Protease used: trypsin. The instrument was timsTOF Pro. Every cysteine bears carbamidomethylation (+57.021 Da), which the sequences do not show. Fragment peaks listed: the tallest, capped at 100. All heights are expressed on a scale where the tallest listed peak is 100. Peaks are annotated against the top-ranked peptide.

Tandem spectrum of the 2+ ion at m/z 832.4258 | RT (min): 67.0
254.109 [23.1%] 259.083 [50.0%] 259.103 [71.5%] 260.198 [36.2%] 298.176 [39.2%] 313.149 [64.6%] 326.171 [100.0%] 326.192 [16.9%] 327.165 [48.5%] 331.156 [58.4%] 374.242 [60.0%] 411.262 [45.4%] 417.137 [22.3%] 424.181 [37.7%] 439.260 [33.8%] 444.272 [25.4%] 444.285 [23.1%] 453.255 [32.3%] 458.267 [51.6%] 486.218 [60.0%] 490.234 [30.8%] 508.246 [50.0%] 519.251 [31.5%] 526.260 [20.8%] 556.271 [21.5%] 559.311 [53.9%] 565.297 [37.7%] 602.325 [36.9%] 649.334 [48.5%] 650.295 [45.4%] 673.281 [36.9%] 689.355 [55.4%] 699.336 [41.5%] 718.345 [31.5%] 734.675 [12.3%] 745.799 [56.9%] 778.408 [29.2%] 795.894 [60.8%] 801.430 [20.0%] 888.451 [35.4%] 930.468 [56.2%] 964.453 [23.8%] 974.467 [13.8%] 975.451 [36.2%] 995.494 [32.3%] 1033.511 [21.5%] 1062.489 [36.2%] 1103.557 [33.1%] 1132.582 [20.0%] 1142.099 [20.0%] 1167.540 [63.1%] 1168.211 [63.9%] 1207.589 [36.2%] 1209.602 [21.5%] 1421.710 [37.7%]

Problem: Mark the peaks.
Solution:
260.198  y2
326.171  b3-H2O
439.260  b4-H2O
444.285  y4
559.311  y5
602.325  b5-H2O
801.430  y7
930.468  y8
1207.589  y10
1421.710  y12

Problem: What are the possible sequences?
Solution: EITLYNEEIDPSLK
Confidence: 99%
Close rivals: none close